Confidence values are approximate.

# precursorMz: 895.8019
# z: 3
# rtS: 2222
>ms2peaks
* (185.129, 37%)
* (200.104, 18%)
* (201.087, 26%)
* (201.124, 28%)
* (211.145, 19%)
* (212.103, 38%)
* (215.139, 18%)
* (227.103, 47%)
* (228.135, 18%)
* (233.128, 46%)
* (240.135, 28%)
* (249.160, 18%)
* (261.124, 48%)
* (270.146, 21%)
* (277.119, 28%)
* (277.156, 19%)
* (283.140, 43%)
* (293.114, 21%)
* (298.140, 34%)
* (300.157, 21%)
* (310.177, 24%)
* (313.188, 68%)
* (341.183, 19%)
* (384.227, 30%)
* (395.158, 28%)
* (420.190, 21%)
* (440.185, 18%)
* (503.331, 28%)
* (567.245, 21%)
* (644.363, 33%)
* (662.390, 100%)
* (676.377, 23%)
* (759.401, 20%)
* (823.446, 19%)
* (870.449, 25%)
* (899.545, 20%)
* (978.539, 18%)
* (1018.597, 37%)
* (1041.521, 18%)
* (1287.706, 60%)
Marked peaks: 185.129 -> b2+, 240.135 -> int. PAA, 300.157 -> int. VAE, 310.177 -> y2+, 313.188 -> b3+, 384.227 -> b4+, 440.185 -> int. FEY, 644.363 -> y12++, 662.390 -> y6+, 1018.597 -> y9+, 1287.706 -> y12+
Candidate: AIQAFEYLVAEYPGN(deam)EKVPAALYK - 0.90
Precursor mass error: +3.8 ppm; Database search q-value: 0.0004; Protein: Putative Tol-Pal system protein YbgF (NITMOv2_3693, A0A0K2GGJ8); Species: Nitrospira moscoviensis; Order not fixed by the main ion series: A1-I2, F5-Y12, P13-N15, E16-V18, P19-L22, Y23-K24

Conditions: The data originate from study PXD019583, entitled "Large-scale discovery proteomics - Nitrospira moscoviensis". The sample was sourced from Nitrospira moscoviensis. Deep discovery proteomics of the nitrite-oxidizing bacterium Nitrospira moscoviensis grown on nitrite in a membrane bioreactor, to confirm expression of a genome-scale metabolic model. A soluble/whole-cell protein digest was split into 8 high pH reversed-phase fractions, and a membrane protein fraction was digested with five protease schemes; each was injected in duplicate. Experimental condition: strain: M-1; genome: NZ_CP011801.1; material: cells; medium: NOB mineral salts medium with nitrite; setting: membrane bioreactor, steady state; extract: membrane protein fraction (DDM solubilised). Proteins were proteolysed with trypsin. Instrument | Q Exactive.